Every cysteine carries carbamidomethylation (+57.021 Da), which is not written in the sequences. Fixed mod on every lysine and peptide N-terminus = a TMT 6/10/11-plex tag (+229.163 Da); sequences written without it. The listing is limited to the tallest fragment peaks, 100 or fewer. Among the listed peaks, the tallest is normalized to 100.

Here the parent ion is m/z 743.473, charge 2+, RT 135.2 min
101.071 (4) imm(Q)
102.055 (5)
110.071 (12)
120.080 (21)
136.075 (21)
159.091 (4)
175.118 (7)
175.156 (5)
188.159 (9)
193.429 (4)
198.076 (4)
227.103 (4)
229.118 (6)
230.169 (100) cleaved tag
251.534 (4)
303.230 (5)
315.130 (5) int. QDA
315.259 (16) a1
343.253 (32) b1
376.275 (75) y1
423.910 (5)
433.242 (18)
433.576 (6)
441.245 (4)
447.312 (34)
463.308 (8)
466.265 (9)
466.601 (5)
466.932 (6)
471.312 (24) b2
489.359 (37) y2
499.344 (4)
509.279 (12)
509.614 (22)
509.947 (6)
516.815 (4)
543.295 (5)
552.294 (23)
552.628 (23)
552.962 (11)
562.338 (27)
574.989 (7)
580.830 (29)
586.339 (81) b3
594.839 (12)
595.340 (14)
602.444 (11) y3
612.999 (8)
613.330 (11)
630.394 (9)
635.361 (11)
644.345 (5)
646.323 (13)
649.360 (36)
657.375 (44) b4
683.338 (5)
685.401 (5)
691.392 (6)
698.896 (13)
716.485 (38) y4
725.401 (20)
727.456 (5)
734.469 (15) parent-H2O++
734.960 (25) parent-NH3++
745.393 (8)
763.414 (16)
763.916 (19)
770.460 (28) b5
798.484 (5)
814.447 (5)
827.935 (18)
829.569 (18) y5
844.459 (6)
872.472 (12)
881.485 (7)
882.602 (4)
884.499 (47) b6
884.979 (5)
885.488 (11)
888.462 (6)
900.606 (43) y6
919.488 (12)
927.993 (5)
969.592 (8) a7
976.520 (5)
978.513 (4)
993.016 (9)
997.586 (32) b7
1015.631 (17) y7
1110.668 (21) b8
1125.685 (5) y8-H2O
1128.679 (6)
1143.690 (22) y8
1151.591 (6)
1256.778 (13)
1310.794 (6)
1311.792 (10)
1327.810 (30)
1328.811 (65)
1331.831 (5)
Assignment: LQDAINILK
Match probability: 99%
Mods: only the fixed ones; Monoisotopic mass: 1484.9332 Da; Protein match: PROP1-like PPR domain-containing protein (LRPPRC, A0ABI7XU63); Position in protein: 774-782; Species: Felis catus

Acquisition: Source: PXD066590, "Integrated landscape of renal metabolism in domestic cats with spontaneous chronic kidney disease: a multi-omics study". The sample comes from Felis catus. Proteins were cut into peptides with trypsin. Spectra were acquired on Orbitrap Fusion Lumos.